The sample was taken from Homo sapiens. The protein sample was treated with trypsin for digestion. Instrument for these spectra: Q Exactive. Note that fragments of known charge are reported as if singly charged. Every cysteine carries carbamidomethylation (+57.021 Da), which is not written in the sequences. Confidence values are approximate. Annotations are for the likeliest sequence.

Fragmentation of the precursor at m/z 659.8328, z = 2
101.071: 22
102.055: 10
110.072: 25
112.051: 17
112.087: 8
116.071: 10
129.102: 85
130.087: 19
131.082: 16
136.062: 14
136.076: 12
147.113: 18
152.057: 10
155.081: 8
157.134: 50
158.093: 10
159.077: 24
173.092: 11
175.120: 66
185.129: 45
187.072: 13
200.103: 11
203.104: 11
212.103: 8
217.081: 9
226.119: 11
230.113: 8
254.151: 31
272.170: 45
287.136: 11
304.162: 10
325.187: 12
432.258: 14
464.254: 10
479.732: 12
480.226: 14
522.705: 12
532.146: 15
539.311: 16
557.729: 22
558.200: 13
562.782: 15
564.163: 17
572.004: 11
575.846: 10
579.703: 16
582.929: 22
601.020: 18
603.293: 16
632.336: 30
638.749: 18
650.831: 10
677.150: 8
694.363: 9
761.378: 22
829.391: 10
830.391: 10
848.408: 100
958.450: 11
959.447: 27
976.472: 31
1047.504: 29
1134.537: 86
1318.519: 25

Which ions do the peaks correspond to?
175.120	y_1
304.162	y_2
432.258	y_3
632.336	y_5
761.378	y_6
848.408	y_7
976.472	y_8
1047.504	y_9
1134.537	y_10
603.293	y_11^2
185.129	b_2
158.093	y_1-NH3
287.136	y_2-NH3
958.450	y_8-H2O
959.447	y_8-NH3
479.732	y_8-H2O^2
480.226	y_8-NH3^2
254.151	b_3-H2O
325.187	b_4-H2O
157.134	a_2
650.831	prec-H2O^2
131.082	int AS-CO
159.077	int AS
200.103	int AQ
212.103	int ASA-H2O
217.081	int SE
230.113	int ASA
101.071	imm(Q)
102.055	imm(E)
112.087	imm(R-NH3)

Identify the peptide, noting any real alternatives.
LASAQSEAEKER
How sure: 0.99

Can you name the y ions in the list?
y1, y2, y3, y5, y6, y7, y8, y9, y10 and y11.

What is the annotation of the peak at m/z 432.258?
m/z 432.258 corresponds to y_3, i.e. the last 3 residues (KER), charge 1+.

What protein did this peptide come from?
U5 small nuclear ribonucleoprotein 200 kDa helicase (SNRNP200, O75643), residues 334 to 345.

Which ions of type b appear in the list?
b2.